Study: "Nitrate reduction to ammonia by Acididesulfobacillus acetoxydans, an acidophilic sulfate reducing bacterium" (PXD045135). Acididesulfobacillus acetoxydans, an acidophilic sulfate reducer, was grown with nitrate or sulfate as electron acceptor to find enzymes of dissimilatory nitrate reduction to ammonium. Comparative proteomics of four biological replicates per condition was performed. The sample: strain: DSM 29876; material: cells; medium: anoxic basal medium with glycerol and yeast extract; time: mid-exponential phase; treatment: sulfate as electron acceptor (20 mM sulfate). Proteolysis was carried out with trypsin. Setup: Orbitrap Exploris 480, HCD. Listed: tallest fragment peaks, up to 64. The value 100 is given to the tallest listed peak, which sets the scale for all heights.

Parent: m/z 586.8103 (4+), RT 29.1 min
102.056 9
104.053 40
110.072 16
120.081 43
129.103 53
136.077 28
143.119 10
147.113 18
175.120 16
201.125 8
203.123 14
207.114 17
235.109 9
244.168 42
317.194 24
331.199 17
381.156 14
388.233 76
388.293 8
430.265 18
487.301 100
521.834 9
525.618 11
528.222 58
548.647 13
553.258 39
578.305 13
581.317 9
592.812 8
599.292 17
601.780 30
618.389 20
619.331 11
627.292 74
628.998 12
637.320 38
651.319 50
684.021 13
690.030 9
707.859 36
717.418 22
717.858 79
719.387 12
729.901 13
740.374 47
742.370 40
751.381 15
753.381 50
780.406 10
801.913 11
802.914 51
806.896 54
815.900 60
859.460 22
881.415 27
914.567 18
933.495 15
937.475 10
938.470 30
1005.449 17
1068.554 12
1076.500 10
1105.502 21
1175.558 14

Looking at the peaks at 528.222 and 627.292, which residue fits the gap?
Observed 99.070, residue mass 99.068, matched to valine (V).

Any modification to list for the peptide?
The answer is no.

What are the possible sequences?
HGADFVLVAPNRIDYMDVSPK 0.90

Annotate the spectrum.
104.05 is imm(M) | 110.07 is imm(H) | 120.08 is imm(F) | 129.10 is y1-H2O | 136.08 is imm(Y) | 147.11 is y1 | 244.17 is y2 | 331.20 is y3 | 381.16 is b4 | 430.27 is y4 | 528.22 is b5 | 627.29 is b6 | 717.86 is y12(2+) | 740.37 is b7 | 753.38 is y13(2+) | 802.91 is y14(2+) | 859.46 is y15(2+)
Probable second peptide in the scan: MVNIAMHGHNPVLSEMVVAAAR (4+, m/z 587.55): 175.12 is y1 | 317.19 is y3 | 388.23 is y4 | 487.30 is y5 | 1105.50 is b10